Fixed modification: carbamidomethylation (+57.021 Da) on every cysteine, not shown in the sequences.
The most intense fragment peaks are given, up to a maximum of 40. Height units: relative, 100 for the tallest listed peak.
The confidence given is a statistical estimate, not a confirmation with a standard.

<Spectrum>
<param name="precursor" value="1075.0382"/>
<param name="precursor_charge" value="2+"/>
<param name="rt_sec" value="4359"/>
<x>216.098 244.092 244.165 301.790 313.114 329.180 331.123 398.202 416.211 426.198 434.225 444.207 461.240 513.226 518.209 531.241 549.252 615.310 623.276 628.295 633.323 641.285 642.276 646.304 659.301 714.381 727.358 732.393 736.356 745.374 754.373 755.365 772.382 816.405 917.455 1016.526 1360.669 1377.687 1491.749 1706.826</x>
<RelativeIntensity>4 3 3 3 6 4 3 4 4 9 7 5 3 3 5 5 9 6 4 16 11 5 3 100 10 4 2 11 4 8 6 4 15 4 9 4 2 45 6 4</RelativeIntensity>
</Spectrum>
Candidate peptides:
1. DGASLSQIPTYVTAVPN(+0.98)GTEK	99%
Modified residues: deamidation on N17; Formula: C93H149N23O35; Precursor error: +1.5 ppm; Bonds covered: 13 of 20; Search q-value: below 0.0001; Taxon: Sordaria macrospora; Precursor neutral mass: 2148.062 Da; Residues the ladder does not order: D1-A3, P9-Y11, G18-K21
Peaks accounted for:
- a3, 216.098
- b3, 244.092
- b4-H2O, 313.114
- LSQ internal, 329.180
- b4, 331.123
- y4-H2O, 416.211
- b5-H2O, 426.198
- y4, 434.225
- b5, 444.207
- PTYV internal, 461.240
- b6-H2O, 513.226
- b6, 531.241
- y5, 549.252
- y6-H2O, 628.295
- PTYVTA internal, 633.323
- b7-H2O, 641.285
- b7-NH3, 642.276
- y6, 646.304
- b7, 659.301
- y7-H2O, 727.358
- y7, 745.374
- b8-H2O, 754.373
- b8, 772.382
- y8, 816.405
- y9, 917.455
- y10, 1016.526
- y13-NH3, 1360.669
- y13, 1377.687

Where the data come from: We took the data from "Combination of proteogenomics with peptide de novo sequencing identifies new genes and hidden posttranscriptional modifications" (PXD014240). The sample analysed here came from Sordaria macrospora. The proteins underwent trypsin digestion.